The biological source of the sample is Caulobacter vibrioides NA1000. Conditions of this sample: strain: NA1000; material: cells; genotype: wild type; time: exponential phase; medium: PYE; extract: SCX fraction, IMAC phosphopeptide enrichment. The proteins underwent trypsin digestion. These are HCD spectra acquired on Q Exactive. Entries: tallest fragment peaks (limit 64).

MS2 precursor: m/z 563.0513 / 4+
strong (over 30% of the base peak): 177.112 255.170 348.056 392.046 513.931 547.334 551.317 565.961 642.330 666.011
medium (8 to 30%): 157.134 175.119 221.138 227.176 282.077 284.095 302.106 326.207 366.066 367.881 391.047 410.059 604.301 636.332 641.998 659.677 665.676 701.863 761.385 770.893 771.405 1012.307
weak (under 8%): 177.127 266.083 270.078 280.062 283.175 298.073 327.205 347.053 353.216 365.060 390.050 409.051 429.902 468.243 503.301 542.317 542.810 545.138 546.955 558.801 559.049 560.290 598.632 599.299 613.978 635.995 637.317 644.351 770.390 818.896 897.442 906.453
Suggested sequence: [+27.9949]-LLALDGVHDADGRPFALERR (75%)
Explained peaks:
175.119  y1
227.176  a2
255.170  b2
326.207  b3
367.881  y9+++
429.902  y11+++
468.243  y12+++
513.931  y13+++
542.317  y9-H2O++
546.955  y14+++
551.317  y9++
565.961  y15+++
604.301  y16+++
641.998  y17+++
642.330  y17+++ isotope
644.351  y11++
665.676  y18+++
666.011  y18+++ isotope
701.863  y12++
761.385  y13-H2O++
770.390  y13++
897.442  y16-NH3++